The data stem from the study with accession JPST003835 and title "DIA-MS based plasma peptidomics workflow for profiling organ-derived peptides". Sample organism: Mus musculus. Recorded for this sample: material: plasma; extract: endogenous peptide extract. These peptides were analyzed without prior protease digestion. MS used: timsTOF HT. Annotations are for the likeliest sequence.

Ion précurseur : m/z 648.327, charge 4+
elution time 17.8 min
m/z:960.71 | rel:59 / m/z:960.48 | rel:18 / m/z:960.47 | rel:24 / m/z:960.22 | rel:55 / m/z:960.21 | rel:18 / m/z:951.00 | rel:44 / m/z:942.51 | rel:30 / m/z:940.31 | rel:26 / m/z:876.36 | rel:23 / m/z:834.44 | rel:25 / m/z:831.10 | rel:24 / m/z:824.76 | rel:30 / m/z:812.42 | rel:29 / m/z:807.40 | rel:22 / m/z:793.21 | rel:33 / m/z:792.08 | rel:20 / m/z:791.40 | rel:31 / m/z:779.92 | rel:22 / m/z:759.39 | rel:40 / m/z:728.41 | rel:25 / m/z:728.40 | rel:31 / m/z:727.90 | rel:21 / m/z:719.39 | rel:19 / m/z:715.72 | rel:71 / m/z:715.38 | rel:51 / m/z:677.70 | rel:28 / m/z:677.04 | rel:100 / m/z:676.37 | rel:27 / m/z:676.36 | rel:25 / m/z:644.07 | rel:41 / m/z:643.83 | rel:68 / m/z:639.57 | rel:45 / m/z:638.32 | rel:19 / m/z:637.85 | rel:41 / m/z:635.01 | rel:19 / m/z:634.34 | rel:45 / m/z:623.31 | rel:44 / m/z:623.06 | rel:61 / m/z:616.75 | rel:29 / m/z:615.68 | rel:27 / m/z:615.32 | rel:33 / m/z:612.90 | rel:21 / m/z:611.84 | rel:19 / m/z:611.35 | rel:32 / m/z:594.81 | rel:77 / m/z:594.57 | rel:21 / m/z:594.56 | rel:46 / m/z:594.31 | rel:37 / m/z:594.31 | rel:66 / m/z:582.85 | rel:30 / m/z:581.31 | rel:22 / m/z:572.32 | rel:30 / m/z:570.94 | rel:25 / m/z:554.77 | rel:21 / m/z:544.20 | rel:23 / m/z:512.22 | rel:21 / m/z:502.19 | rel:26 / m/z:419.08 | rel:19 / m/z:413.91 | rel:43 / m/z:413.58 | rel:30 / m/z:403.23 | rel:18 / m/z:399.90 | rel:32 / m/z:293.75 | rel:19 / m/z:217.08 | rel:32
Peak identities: 403.23 is y3 +VER, 413.58 is y12+++, 727.90 is y14++ +SE, 572.32 is y16+++ +FL, 615.32 is y17+++ +E, 951.00 is y18++ +G, 634.34 is y18+++, 677.04 is y19+++ +K, 715.38 is y20+++ +D, 792.08 is y22+++ +TE, 594.31 is y22++++, 623.06 is y23++++ +D, 217.08 is b2 +TD, 876.36 is b8, 512.22 is b9++ +F, 611.35 is y12-NH3++, 719.39 is y14-NH3++, 544.20 is b5-H2O, 643.83 is precursor-H2O++++, 644.07 is precursor-NH3++++, 413.91 is y12+++ iso1, 594.56 is y22++++ iso1, 623.31 is y23++++ iso1, 728.41 is y14++ iso1
Peptide call: TDTEDKGEFLSEGGGVRGPRVVER, 90%
Molecular formula: C108H176N34O40
Calculated monoisotopic mass: 2589.2783 Da
Explained intensity: 42%
Bonds covered: 11 of 23
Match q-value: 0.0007
Precursor neutral mass: 2589.279 Da
Order not shown by the fragments: T3-E4, S11-E12, G13-V21, V22-R24